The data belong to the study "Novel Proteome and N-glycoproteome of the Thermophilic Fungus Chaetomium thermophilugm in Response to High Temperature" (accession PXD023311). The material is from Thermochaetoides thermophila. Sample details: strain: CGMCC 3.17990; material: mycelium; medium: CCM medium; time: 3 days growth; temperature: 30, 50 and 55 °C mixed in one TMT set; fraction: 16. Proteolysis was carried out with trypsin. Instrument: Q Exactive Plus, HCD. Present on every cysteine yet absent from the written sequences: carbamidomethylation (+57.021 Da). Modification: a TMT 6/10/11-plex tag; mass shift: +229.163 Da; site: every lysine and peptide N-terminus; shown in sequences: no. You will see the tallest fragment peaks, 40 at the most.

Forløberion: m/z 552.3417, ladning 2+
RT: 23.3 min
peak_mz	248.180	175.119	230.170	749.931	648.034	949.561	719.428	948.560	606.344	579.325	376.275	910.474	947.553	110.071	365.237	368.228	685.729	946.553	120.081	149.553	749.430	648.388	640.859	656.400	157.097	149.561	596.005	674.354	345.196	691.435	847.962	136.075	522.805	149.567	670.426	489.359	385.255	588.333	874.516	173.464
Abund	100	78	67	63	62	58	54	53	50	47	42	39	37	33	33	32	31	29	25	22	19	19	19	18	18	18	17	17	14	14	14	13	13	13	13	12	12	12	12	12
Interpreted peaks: 175.119 [y1]; 385.255 [y3]; 670.426 [y6]; 606.344 [b4]; 719.428 [b5]; 368.228 [y3-NH3]; 588.333 [b4-H2O]; 691.435 [a5]; 120.081 [Imm-F]; 230.170 [tag ion]
Peptide matches:
- GFATIPLR (98%)
Mods: only the fixed ones
Formula: C49[13C]4H87N12[15N]O12
Calculated monoisotopic mass: 1102.6702 Da
Mass error: -1.2 ppm
Intensity explained: 28%
Bonds covered: 4 of 7
From protein: Fatty acid synthase subunit beta (CTHT_0037750, G0S867)
Protein positions: 1995-2002
Observed mass: 1102.669 Da